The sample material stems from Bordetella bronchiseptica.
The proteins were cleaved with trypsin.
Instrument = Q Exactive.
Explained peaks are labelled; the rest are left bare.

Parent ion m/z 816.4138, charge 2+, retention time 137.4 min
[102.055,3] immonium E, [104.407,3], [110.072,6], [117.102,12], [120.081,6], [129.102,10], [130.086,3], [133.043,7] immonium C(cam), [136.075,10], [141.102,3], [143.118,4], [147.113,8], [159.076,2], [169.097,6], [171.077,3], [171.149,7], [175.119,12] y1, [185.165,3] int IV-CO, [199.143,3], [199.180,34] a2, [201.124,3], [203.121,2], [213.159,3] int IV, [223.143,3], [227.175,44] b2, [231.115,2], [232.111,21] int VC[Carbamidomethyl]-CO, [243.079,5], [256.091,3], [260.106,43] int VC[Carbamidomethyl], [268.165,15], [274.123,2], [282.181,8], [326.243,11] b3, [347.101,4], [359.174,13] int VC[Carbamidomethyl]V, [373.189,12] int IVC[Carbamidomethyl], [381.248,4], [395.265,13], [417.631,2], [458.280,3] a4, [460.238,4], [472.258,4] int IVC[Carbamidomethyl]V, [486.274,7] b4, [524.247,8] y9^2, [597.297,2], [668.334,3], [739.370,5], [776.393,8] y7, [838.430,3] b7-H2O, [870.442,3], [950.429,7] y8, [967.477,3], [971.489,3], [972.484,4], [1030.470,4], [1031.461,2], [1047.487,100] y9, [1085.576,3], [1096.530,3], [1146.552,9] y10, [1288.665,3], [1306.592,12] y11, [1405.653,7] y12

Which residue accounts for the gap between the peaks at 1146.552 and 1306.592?
Gap: 160.040 | Match: cysteine (C) with carbamidomethylation | Residue mass: 160.031

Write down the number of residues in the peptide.
Peptide length = 14 residues.

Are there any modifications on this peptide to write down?
Reportable modification: yes; carbamidomethylation on C4 and propionamide on C7.

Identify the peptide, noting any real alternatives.
IIVC[Carbamidomethyl]VPC[Propionamide]GSTQVER, 90%

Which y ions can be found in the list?
y1, y7, y8, y9, y10, y11 and y12.